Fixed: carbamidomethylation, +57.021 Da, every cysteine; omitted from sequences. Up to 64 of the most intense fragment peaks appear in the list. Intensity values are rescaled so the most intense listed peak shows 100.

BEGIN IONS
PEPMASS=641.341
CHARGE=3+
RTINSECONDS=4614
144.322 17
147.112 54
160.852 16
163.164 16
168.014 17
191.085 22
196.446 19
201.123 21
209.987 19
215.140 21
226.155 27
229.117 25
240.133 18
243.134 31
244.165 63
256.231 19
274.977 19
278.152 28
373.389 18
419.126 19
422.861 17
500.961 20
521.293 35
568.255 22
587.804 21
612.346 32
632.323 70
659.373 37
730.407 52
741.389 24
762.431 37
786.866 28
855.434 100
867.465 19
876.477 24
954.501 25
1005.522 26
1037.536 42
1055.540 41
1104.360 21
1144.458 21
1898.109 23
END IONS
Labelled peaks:
* 147.112 = y1+ +K
* 244.165 = y2+ +P
* 659.373 = y6+
* 730.407 = y7+ +A
* 867.465 = y8+ +H
* 954.501 = y9+ +S
* 612.346 = b5+
* 741.389 = b6+ +E
* 855.434 = b7+ +N
* 1055.540 = b9+ +LS
* 632.323 = b11++ +HA
* 226.155 = y2-H2O+
* 1037.536 = b9-H2O+
* 587.804 = b10-H2O++
* 201.123 = int LS
* 229.117 = int LD
Candidate: RNLLDENLSHALSQSPK [0.99]
Modifications: none
Formula: C81H136N26O28
Protein: Desmoplakin b (LOC115591463, A0A671W225)
Stretches of unproven order: R1-D5, L12-S15

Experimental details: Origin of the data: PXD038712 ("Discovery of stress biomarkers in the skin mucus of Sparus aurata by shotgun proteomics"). The specimen is from Sparus aurata. Recorded for this sample: material: skin mucus; treatment: hypoxia. The enzyme used for digestion was trypsin. Acquired on Q Exactive.